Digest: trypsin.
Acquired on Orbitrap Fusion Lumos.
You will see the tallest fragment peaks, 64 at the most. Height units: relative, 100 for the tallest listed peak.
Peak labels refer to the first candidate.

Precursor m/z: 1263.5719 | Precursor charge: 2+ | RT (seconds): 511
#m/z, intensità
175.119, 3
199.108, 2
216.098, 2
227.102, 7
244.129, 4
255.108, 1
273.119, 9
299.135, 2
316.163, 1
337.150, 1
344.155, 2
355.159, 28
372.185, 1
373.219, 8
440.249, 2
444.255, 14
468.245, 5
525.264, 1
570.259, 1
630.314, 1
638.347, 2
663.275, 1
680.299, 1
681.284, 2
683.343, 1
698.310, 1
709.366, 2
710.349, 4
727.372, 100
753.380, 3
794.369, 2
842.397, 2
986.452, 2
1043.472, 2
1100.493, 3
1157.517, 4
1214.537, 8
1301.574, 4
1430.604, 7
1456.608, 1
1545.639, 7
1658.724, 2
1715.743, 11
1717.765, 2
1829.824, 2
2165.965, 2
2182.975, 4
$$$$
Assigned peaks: [(175.119, "y1"), (199.108, "int. PT"), (216.098, "b2"), (227.102, "int. PE"), (255.108, "b3-H2O"), (273.119, "b3"), (316.163, "a4"), (337.150, "int. PEQ-H2O"), (344.155, "b4"), (355.159, "int. PEQ"), (373.219, "y3"), (444.255, "y4"), (468.245, "int. PEQI"), (525.264, "int. PEQIG"), (630.314, "y6"), (638.347, "int. PEQIGL"), (680.299, "b7-H2O"), (681.284, "b7-NH3"), (698.310, "b7"), (709.366, "y7-H2O"), (710.349, "y7-NH3"), (727.372, "y7"), (794.369, "b8-NH3"), (842.397, "y8"), (986.452, "y10"), (1043.472, "y11"), (1100.493, "y12"), (1157.517, "y13"), (1214.537, "y14"), (1301.574, "y15"), (1430.604, "y16"), (1545.639, "y17"), (1658.724, "y18"), (1715.743, "y19"), (2165.965, "y23-NH3"), (2182.975, "y23")]
Interpretation: TNGAPEQIGLDESGGGGGSDPGEAPTR (firm)
Modifications: none; Formula: C101H160N32O44; Precursor mass error: +1.0 ppm; Cleavages seen: 20 of 26; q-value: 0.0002; Observed mass: 2525.129 Da